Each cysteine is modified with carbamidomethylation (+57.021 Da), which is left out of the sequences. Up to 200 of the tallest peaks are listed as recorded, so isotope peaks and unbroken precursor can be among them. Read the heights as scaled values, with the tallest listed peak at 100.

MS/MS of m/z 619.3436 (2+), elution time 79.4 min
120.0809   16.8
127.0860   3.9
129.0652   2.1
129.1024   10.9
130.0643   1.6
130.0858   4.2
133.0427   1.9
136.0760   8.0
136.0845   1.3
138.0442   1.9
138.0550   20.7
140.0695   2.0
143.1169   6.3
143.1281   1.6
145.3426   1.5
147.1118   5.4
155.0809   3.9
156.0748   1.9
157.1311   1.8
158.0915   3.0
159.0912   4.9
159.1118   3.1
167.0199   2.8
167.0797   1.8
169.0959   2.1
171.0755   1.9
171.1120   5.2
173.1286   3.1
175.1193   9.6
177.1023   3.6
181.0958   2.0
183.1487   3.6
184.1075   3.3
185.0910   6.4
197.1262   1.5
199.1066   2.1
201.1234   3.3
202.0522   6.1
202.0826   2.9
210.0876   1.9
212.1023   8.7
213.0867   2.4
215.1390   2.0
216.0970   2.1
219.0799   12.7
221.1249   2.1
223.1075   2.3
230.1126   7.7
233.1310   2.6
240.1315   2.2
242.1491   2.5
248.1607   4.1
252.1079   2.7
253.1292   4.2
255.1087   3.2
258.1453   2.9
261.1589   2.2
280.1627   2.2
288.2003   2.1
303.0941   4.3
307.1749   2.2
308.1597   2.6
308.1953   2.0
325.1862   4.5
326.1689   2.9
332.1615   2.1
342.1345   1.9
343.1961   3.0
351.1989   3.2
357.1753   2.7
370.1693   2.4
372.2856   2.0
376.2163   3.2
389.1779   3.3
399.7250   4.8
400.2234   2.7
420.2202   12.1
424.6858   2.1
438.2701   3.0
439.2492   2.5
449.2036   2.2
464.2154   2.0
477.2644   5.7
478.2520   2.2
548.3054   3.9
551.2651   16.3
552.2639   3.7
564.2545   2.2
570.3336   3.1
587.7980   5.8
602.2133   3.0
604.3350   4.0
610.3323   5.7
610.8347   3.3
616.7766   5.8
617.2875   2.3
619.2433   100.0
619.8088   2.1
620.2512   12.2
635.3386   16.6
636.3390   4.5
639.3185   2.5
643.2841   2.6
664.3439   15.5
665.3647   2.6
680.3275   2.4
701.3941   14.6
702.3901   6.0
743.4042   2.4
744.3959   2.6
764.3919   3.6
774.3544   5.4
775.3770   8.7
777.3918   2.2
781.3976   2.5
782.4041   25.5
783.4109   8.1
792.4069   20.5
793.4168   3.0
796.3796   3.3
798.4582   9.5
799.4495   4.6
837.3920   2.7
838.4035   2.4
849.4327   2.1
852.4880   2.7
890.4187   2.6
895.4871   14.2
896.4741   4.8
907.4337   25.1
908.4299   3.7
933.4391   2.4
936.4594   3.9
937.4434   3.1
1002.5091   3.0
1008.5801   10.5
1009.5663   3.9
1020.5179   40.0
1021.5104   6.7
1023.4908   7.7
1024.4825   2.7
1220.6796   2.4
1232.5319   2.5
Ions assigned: y1 at 147.1118, y2 at 248.1607, y3 at 376.2163, y4 at 477.2644, y5 at 548.3054, y6 at 635.3386, y7 at 782.4041, y8 at 895.4871, y9 at 1008.5801, b2 at 230.1126, b3 at 343.1961, y1-H2O at 129.1024, y1-NH3 at 130.0858, y7-H2O at 764.3919, b2-H2O at 212.1023, b2-NH3 at 213.0867, b3-H2O at 325.1862, b3-NH3 at 326.1689, b4-H2O at 438.2701, b4-NH3 at 439.2492, b7-H2O at 743.4042, b7-NH3 at 744.3959, precursor-H2O++ at 610.3323, immonium F at 120.0809, precursor-H2O++ isotope at 610.8347, y6 isotope at 636.3390, y7 isotope at 783.4109
Best hit: QTLLFSATQTK, near certain
Modified residues: none
Molecular formula: C55H92N14O18
Theoretical neutral mass: 1236.6714 Da
Cleavages seen: 9 of 10
Order taken from the database: Q1-T2
Likely interfering peptide: AM(+15.99)LDQLMGTSR/2 at m/z 619.80, with y1 at 175.1193, b2 at 219.0799, b3 at 332.1615, y4 at 420.2202, y6 at 664.3439, y7 at 792.4069, y8 at 907.4337, y9 at 1020.5179

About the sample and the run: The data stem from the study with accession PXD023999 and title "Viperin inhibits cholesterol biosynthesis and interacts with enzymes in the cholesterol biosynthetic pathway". This sample is of Homo sapiens origin. Sample conditions: strain: HEK293T; material: cells; genotype: 3x-FLAG-viperin overexpression; treatment: anti-FLAG pull-down; extract: anti-FLAG immunoprecipitation. Digestion was done with trypsin. Run on Orbitrap Fusion, fragmented with HCD.